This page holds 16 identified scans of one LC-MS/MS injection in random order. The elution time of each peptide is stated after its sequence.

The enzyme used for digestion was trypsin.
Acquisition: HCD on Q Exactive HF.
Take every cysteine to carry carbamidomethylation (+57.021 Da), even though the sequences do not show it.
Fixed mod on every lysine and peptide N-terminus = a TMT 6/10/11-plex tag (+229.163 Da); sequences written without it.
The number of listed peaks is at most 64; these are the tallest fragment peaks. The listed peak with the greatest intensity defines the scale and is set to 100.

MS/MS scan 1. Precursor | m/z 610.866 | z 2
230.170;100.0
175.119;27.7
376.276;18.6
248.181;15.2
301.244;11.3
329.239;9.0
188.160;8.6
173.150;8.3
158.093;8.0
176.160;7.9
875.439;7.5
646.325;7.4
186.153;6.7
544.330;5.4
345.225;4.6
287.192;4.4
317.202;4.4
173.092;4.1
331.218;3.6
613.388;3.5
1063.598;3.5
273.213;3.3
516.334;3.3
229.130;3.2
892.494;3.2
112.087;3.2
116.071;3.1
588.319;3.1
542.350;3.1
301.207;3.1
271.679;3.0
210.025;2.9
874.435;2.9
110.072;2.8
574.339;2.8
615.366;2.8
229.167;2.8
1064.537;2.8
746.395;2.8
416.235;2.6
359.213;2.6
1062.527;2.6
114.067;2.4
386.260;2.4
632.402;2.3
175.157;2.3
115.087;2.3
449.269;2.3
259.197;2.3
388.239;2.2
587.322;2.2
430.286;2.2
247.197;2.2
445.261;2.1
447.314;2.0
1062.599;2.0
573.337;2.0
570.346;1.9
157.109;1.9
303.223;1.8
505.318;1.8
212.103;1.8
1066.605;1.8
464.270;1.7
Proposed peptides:
#1 VTNATEK (prob. 0.99)
Assigned peaks: y1 +K = 376.276, y2 +E = 505.318, y6 = 892.494, b1 +V = 329.239, b2 +T = 430.286, b3 +N = 544.330, b4 +A = 615.366, a1 = 301.244, a3 = 516.334, intact tag = 230.170
RT (min): 31.1

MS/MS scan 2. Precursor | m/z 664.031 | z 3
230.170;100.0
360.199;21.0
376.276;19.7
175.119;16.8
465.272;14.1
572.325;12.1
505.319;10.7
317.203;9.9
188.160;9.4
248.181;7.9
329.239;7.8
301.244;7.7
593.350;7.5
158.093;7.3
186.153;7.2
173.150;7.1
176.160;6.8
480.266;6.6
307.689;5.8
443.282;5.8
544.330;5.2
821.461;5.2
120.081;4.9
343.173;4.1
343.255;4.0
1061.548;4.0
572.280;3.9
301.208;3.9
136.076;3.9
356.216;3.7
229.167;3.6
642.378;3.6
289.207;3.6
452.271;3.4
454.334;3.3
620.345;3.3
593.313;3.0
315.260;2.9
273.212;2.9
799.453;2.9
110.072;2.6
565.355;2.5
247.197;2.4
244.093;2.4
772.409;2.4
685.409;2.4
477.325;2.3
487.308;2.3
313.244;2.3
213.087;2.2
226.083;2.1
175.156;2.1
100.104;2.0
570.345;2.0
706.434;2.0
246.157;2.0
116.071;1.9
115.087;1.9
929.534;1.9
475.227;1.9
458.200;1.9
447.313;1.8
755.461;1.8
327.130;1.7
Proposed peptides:
#1 VNEINFDKPDNAR (prob. 0.99)
Assigned peaks: y1 +R = 175.119, y2 +A = 246.157, y3 +N = 360.199, y4 +D = 475.227, y5 +P = 572.280, y6 +K = 929.534, y6²⁺ = 465.272, b1 +V = 329.239, b2 +N = 443.282, b3 +E = 572.325, b4 +I = 685.409, b5 +N = 799.453, b7 +FD = 1061.548, y1-NH3 = 158.093, y3-NH3 = 343.173, y4-NH3 = 458.200, a1 = 301.244, a3 = 544.330, internal-PDN = 327.130, internal-DKP = 570.345, immonium F = 120.081, intact tag = 230.170
RT (min): 104.4

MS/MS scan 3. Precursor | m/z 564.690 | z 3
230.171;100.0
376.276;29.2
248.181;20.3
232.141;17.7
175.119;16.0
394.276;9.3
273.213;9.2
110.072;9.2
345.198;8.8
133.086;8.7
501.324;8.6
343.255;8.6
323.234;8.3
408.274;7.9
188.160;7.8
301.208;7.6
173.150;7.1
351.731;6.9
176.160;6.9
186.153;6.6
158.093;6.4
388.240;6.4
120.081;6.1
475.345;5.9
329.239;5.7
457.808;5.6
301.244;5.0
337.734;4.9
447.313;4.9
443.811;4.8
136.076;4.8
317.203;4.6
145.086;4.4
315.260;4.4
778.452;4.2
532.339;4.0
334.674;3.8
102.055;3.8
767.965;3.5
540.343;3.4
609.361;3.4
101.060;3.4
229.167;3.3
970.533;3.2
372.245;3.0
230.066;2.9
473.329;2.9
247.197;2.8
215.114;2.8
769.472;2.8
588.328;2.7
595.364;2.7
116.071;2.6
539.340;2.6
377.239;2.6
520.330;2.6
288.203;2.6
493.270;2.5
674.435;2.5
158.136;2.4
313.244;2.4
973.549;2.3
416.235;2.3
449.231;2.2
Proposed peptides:
#1 DKLVSSEVK (prob. 0.99)
Assigned peaks: y1 +K = 376.276, y2 +V = 475.345, y5 +SSE = 778.452, y8²⁺ +KLV = 674.435, b1 +D = 345.198, b2²⁺ +K = 351.731, b3²⁺ +L = 408.274, b4²⁺ +V = 457.808, b5²⁺ +S = 501.324, b7²⁺ +SE = 609.361, a1 = 317.203, immonium E = 102.055, intact tag = 230.171
RT (min): 75.7

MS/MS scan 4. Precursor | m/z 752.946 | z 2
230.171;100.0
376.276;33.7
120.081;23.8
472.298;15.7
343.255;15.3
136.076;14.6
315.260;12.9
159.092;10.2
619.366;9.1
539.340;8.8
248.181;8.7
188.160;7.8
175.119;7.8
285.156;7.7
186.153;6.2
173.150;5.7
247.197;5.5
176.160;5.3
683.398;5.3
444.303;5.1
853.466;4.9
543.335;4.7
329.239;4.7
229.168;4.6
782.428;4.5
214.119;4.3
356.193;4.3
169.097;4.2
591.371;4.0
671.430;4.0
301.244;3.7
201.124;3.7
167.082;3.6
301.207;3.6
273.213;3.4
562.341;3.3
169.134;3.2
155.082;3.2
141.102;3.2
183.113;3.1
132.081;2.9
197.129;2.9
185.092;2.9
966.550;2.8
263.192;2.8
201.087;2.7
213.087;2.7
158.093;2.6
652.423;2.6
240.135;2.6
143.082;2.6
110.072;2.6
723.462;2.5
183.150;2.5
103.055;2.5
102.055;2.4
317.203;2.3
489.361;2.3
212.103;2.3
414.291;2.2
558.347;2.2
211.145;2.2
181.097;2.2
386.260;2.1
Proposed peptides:
#1 LEFYALYK (prob. 0.99)
Assigned peaks: y1 +K = 376.276, y2 +Y = 539.340, y3 +L = 652.423, y4 +A = 723.462, b1 +L = 343.255, b2 +E = 472.298, b3 +F = 619.366, b4 +Y = 782.428, b5 +A = 853.466, b6 +L = 966.550, a1 = 315.260, a2 = 444.303, a3 = 591.371, immonium E = 102.055, immonium F = 120.081, immonium Y = 136.076, intact tag = 230.171
RT (min): 193.2

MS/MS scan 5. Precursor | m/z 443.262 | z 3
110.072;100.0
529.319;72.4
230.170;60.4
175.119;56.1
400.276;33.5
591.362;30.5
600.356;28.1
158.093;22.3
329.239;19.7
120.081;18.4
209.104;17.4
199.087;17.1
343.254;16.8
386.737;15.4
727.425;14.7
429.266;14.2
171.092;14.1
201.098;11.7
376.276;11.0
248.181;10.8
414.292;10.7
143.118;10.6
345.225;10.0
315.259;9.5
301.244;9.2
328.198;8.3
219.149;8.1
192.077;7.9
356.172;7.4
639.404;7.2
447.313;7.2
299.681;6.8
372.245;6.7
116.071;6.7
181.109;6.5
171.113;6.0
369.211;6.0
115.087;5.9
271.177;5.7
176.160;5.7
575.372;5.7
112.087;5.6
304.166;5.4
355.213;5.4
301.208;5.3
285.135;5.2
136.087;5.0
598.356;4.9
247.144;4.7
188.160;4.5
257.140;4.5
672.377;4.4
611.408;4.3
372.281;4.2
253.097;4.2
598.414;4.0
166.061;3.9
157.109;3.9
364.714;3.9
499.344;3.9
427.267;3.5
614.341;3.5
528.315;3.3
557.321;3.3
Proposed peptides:
#1 IADAHFVGIR (prob. 0.99)
Assigned peaks: y1 +R = 175.119, y3 +GI = 345.225, y5 +FV = 591.362, y6²⁺ +H = 364.714, b1 +I = 343.254, b2 +A = 414.292, b3 +D = 529.319, b4 +A = 600.356, b5²⁺ +H = 369.211, y1-H2O = 157.109, y1-NH3 = 158.093, y2-NH3 = 271.177, y3-NH3 = 328.198, y4-NH3 = 427.267, a1 = 315.259, internal-GI-CO = 143.118, internal-GI = 171.113, internal-AH-CO = 181.109, internal-AH = 209.104, internal-FV-CO = 219.149, internal-FV = 247.144, internal-HF-CO = 257.140, internal-HF = 285.135, internal-FVG = 304.166, internal-AHF = 356.172, immonium H = 110.072, immonium R-NH3 = 112.087, immonium F = 120.081, intact tag = 230.170
RT (min): 103.6

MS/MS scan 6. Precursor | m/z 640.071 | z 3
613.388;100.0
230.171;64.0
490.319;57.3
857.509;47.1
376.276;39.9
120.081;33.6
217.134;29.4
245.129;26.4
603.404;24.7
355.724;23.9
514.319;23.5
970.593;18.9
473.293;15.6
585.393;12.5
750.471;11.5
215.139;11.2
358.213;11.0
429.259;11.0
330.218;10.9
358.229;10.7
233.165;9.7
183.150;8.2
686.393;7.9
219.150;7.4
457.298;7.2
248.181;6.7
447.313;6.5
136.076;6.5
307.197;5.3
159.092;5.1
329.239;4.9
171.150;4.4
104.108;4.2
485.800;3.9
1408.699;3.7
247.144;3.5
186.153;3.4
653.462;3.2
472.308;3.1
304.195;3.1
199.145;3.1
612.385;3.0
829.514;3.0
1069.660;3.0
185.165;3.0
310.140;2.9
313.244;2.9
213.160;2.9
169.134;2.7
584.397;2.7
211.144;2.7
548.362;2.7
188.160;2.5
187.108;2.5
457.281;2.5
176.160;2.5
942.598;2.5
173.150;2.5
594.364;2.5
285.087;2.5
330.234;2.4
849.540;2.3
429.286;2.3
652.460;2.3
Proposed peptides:
#1 QVGVPFIVVFLNK (prob. 0.99)
Assigned peaks: y1 +K = 376.276, y2 +N = 490.319, y3 +L = 603.404, y4 +F = 750.471, y5 +V = 849.540, b1 +Q = 358.229, b2 +V = 457.298, b3 +G = 514.319, b4 +V = 613.388, b6 +PF = 857.509, b7 +I = 970.593, b8 +V = 1069.660, y2-H2O = 472.308, y2-NH3 = 473.293, y3-H2O = 585.393, a1 = 330.234, a6 = 829.514, a7 = 942.598, internal-VV-CO = 171.150, internal-IV-CO = 185.165, internal-VV = 199.145, internal-IV = 213.160, internal-PF-CO = 217.134, internal-VF-CO = 219.150, internal-PF = 245.129, internal-VF = 247.144, internal-PFI = 358.213, internal-VPFI = 457.281, immonium F = 120.081, intact tag = 230.171
RT (min): 239.1

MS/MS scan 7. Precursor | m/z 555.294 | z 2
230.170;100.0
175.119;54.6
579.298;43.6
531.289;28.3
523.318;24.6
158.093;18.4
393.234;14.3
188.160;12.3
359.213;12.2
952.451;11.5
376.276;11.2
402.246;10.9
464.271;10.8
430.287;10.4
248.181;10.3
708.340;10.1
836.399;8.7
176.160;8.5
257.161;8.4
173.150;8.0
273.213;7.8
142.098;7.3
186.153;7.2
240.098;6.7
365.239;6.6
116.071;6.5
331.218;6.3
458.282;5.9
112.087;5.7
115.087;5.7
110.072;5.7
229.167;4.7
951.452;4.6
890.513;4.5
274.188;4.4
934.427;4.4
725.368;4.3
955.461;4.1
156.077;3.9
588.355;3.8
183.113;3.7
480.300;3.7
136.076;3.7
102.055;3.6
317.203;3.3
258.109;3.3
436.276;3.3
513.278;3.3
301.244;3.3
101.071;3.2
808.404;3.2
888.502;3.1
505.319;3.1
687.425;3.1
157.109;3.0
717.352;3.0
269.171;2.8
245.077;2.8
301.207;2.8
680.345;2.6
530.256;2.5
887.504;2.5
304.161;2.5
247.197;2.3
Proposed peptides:
#1 YADEQVR (prob. 0.99)
Assigned peaks: y1 +R = 175.119, y2 +V = 274.188, y3 +Q = 402.246, y4 +E = 531.289, y6 +AD = 717.352, b1 +Y = 393.234, b2 +A = 464.271, b3 +D = 579.298, b4 +E = 708.340, b5 +Q = 836.399, y1-H2O = 157.109, y1-NH3 = 158.093, y2-NH3 = 257.161, y4-H2O = 513.278, a1 = 365.239, a2 = 436.276, a4 = 680.345, a5 = 808.404, immonium Q = 101.071, immonium E = 102.055, immonium R-NH3 = 112.087, immonium Y = 136.076, intact tag = 230.170
RT (min): 25.2

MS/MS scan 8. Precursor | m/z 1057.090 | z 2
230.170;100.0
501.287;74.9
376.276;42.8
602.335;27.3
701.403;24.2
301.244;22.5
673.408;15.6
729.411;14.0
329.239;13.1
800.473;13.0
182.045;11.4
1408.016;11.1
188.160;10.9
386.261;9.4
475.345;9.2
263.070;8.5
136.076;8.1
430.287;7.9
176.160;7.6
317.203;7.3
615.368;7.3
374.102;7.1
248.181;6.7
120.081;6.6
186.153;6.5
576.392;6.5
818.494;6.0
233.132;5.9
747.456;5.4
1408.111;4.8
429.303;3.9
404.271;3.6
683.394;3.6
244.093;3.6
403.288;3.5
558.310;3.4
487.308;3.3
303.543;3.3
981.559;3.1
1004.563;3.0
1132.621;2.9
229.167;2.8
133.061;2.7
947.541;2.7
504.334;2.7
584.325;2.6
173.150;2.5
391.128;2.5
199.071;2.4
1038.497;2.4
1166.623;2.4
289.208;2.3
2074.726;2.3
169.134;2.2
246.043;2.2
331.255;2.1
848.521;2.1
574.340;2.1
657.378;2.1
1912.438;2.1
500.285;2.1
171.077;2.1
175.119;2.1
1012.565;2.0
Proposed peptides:
#1 VGDTVVFGQYAGNTVK (prob. 0.99)
Assigned peaks: y1 +K = 376.276, y2 +V = 475.345, y3 +T = 576.392, y5 +GN = 747.456, y6 +A = 818.494, y7 +Y = 981.559, b1 +V = 329.239, b2 +G = 386.261, b3 +D = 501.287, b4 +T = 602.335, b5 +V = 701.403, b6 +V = 800.473, b7 +F = 947.541, b8 +G = 1004.563, b9 +Q = 1132.621, y4-NH3 = 673.408, b4-H2O = 584.325, b5-H2O = 683.394, a1 = 301.244, a4 = 574.340, immonium F = 120.081, immonium Y = 136.076, intact tag = 230.170
RT (min): 164.1

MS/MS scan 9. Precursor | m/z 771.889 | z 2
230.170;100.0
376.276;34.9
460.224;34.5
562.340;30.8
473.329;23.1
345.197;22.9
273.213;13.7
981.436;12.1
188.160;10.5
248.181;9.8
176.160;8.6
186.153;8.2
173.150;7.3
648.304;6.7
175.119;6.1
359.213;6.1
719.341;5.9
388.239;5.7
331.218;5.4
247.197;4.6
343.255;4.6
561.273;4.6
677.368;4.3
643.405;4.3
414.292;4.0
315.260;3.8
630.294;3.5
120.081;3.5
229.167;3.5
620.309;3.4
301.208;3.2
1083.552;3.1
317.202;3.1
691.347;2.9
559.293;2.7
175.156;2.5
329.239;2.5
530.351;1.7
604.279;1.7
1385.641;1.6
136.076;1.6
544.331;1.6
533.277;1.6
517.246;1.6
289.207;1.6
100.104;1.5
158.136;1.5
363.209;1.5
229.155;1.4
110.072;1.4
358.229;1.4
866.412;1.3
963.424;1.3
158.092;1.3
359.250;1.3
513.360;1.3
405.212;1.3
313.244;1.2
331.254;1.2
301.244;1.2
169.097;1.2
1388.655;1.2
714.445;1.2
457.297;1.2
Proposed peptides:
#1 DDTSAFDGEK (prob. 0.99)
Assigned peaks: y1 +K = 376.276, y3 +GE = 562.340, y4 +D = 677.368, y8 = 1083.552, b1 +D = 345.197, b2 +D = 460.224, b3 +T = 561.273, b4 +S = 648.304, b5 +A = 719.341, b6 +F = 866.412, b7 +D = 981.436, y1-NH3 = 359.250, y3-H2O = 544.331, b4-H2O = 630.294, b7-H2O = 963.424, a1 = 317.202, a3 = 533.277, a4 = 620.309, a5 = 691.347, immonium F = 120.081, intact tag = 230.170
RT (min): 69.2

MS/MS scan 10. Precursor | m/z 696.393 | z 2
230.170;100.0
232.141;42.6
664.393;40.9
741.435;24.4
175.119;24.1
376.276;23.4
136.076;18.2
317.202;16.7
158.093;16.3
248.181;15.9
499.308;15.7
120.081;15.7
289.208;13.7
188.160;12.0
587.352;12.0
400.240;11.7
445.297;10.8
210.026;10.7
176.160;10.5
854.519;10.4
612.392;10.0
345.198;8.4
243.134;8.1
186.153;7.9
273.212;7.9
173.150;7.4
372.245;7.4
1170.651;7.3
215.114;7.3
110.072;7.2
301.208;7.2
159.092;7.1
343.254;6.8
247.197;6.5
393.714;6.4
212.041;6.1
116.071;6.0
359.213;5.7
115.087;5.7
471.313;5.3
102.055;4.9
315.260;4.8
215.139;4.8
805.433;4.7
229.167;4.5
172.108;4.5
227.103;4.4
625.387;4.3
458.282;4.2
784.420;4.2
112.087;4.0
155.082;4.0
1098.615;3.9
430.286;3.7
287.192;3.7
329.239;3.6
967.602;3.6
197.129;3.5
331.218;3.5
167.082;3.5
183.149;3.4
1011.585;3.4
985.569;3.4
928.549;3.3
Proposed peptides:
#1 SM(ox)VLEILEGR (prob. 0.99)
Assigned peaks: y1 +R = 175.119, y2 +G = 232.141, y5 +ILE = 587.352, y8 +VLE = 928.549, b1 +S = 317.202, b5 = 805.433, y1-NH3 = 158.093, y2-NH3 = 215.114, y9-CH4SO = 1011.585, b2-CH4SO = 400.240, b3-CH4SO = 499.308, b4-CH4SO = 612.392, b5-CH4SO = 741.435, b6-CH4SO = 854.519, b7-CH4SO = 967.602, a1 = 289.208, precursor-CH4SO²⁺ = 664.393, immonium E = 102.055, immonium R-NH3 = 112.087, intact tag = 230.170
RT (min): 164.1

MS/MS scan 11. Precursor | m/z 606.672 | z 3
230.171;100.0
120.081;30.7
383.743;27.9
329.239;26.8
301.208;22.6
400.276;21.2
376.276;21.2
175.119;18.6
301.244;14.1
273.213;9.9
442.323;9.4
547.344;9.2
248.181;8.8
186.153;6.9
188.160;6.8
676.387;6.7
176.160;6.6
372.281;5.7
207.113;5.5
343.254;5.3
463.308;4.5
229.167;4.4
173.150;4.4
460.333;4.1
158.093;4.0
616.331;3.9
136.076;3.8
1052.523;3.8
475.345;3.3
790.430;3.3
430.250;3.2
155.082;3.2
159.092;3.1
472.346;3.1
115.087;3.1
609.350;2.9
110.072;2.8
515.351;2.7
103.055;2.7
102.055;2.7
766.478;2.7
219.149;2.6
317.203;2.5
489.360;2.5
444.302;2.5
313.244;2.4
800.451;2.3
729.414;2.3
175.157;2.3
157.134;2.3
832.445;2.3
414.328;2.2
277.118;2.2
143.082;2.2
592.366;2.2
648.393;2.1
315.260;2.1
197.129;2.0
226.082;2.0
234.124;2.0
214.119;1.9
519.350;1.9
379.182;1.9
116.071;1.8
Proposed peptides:
#1 AVFENFDSFKR (prob. 0.99)
Assigned peaks: y1 +R = 175.119, y4 +SFK = 766.478, y4²⁺ = 383.743, b1 +A = 301.208, b2 +V = 400.276, b3 +F = 547.344, b4 +E = 676.387, b5 +N = 790.430, b7 +FD = 1052.523, y1-NH3 = 158.093, y2-NH3 = 515.351, a1 = 273.213, a2 = 372.281, a3 = 519.350, a4 = 648.393, internal-SFK = 592.366, immonium E = 102.055, immonium F = 120.081, intact tag = 230.171
RT (min): 157.1

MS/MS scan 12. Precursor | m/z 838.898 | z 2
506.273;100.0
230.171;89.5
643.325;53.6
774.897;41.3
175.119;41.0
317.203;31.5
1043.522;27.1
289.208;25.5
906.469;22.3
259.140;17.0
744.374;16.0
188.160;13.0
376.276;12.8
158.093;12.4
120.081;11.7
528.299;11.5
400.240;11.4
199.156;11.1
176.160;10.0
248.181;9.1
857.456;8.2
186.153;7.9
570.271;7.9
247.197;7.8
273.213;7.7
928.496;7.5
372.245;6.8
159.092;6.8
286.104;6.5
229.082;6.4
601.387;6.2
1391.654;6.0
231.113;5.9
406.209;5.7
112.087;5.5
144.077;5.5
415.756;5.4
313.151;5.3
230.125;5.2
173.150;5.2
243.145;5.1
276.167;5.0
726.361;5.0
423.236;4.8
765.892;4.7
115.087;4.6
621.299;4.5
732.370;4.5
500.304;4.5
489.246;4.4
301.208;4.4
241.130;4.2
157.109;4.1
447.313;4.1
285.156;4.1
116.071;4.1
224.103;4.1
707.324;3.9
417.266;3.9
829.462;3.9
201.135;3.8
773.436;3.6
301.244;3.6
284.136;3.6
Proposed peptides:
#1 SM(ox)QDTLADM(ox)FTR (prob. 0.99)
Assigned peaks: y1 +R = 175.119, y2 +T = 276.167, y3 +F = 423.236, y4 +M(ox) = 570.271, b1 +S = 317.203, b4 +M(ox)QD = 707.324, y1-H2O = 157.109, y1-NH3 = 158.093, y2-NH3 = 259.140, y3-NH3 = 406.209, y4-CH4SO = 506.273, y5-CH4SO = 621.299, y8-CH4SO = 906.469, b2-CH4SO = 400.240, b3-CH4SO = 528.299, b4-CH4SO = 643.325, b5-CH4SO = 744.374, b6-CH4SO = 857.456, b7-CH4SO = 928.496, b8-CH4SO = 1043.522, a1 = 289.208, immonium R-NH3 = 112.087, immonium F = 120.081, intact tag = 230.171
RT (min): 91.9

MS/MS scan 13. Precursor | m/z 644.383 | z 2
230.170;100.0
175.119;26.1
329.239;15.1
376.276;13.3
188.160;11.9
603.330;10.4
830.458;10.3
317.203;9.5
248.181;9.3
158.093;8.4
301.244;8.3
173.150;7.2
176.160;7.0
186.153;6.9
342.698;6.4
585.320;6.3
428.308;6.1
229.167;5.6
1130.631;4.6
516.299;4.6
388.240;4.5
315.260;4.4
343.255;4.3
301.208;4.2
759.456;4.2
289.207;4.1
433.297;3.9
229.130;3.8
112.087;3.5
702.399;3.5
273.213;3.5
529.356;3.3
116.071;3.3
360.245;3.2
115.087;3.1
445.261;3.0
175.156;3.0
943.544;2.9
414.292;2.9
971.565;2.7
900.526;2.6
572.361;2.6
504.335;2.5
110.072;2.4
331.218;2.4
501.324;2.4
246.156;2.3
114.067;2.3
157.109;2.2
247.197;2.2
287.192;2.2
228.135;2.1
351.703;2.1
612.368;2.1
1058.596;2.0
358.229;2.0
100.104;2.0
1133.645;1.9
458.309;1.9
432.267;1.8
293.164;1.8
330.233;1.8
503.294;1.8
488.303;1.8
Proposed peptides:
#1 SAGASVQLVAR (prob. 0.99)
Assigned peaks: y1 +R = 175.119, y2 +A = 246.156, y4 +LV = 458.309, y9 = 900.526, y10 +A = 971.565, b1 +S = 317.203, b2 +A = 388.240, b3 +G = 445.261, b4 +A = 516.299, b5 +S = 603.330, b6 +V = 702.399, b7 +Q = 830.458, b8 +L = 943.544, y1-H2O = 157.109, y1-NH3 = 158.093, y2-NH3 = 229.130, b5-H2O = 585.320, a1 = 289.207, a2 = 360.245, a4 = 488.303, immonium R-NH3 = 112.087, intact tag = 230.170
RT (min): 60.6

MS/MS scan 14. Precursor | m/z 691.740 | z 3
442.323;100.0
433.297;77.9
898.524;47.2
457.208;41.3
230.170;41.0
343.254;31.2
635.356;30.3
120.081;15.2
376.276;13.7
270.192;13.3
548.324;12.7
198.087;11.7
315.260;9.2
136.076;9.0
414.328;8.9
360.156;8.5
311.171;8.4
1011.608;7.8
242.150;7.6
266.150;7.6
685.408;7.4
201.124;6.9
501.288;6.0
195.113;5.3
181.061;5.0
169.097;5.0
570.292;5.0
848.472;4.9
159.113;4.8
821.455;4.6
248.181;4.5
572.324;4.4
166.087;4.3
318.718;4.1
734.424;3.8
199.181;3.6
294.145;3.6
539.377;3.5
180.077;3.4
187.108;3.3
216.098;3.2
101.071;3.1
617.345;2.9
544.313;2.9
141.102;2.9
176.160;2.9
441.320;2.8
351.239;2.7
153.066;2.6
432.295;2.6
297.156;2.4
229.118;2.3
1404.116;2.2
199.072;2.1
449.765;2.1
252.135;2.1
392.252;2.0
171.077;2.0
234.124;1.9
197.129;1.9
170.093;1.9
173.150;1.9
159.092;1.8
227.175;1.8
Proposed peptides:
#1 LVPPFDILQSVSDGK (prob. 0.99)
Assigned peaks: y1 +K = 376.276, y2 +G = 433.297, y3 +D = 548.324, y4 +S = 635.356, y5 +V = 734.424, y6 +S = 821.455, b1 +L = 343.254, b2 +V = 442.323, b3 +P = 539.377, b6 +PFD = 898.524, b7 +I = 1011.608, y3-NH3²⁺ = 266.150, y4-H2O = 617.345, a1 = 315.260, a2 = 414.328, internal-SV-CO = 159.113, internal-SV-H2O = 169.097, internal-SV = 187.108, internal-PP = 195.113, internal-VP = 197.129, internal-QS-H2O = 198.087, internal-IL-CO = 199.181, internal-DI-CO = 201.124, internal-QS = 216.098, internal-IL = 227.175, internal-DI = 229.118, internal-LQ = 242.150, internal-PFD = 360.156, internal-PPFD = 457.208, internal-PPFDI = 570.292, immonium Q = 101.071, immonium F = 120.081, intact tag = 230.170
RT (min): 233.0

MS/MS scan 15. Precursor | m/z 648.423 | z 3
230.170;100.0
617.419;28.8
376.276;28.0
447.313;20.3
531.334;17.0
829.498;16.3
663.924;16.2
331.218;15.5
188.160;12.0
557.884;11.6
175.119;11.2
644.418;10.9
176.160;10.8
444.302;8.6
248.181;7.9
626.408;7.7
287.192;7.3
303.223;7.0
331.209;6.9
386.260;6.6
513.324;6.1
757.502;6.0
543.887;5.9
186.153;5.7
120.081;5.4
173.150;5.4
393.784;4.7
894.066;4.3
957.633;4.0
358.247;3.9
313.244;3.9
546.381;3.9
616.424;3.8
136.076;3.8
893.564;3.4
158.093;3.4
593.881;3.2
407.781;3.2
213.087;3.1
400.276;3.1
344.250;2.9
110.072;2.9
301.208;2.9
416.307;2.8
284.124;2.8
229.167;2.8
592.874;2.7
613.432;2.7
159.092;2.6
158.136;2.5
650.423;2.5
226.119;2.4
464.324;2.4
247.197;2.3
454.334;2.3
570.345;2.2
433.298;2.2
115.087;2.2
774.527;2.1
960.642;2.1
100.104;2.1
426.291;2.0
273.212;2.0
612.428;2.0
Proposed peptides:
#1 TLSIIKPDAVAK (prob. 0.99)
Assigned peaks: y1 +K = 376.276, y2 +A = 447.313, y3 +V = 546.381, y4 +A = 617.419, y6 +PD = 829.498, y7²⁺ +K = 593.881, y8²⁺ +I = 650.423, b1 +T = 331.218, b2 +L = 444.302, b3 +S = 531.334, b4 +I = 644.418, b5 +I = 757.502, b6²⁺ +K = 557.884, b8²⁺ +PD = 663.924, b2-H2O = 426.291, b3-H2O = 513.324, b4-H2O = 626.408, a1 = 303.223, a2 = 416.307, a4 = 616.424, internal-PD = 213.087, internal-PDA = 284.124, internal-KPD = 570.345, intact tag = 230.170
RT (min): 148.0

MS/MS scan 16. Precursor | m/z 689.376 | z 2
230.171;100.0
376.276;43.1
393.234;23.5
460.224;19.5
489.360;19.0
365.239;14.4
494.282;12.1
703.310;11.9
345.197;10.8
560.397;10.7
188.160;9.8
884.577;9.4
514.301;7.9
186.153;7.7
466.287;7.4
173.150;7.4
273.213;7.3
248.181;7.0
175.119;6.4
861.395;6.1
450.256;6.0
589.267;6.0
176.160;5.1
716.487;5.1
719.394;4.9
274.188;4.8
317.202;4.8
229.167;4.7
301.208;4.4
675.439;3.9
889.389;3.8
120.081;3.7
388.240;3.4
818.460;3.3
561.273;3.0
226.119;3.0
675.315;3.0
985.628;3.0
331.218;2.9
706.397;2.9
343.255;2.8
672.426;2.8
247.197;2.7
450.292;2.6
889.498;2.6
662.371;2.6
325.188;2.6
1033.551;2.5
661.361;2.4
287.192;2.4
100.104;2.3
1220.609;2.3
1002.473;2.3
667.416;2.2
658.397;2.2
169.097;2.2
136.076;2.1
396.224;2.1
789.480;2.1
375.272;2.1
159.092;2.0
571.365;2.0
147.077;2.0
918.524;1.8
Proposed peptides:
#1 DDENWLK (prob. 0.99)
Assigned peaks: y1 +K = 376.276, y2 +L = 489.360, y3 +W = 675.439, y4 +N = 789.480, y5 +E = 918.524, y6 +D = 1033.551, b1 +D = 345.197, b2 +D = 460.224, b3 +E = 589.267, b4 +N = 703.310, b5 +W = 889.389, b6 +L = 1002.473, a1 = 317.202, a3 = 561.273, a4 = 675.315, a5 = 861.395, immonium W = 159.092, intact tag = 230.171
Likely interfering peptide: YTPAGVALK (2+, m/z 689.43): b2 = 494.282, y3 = 560.397, b4 = 662.371, y5 = 716.487, b5 = 719.394, b6 = 818.460, y7 = 884.577, b7 = 889.498, y8 = 985.628
RT (min): 113.7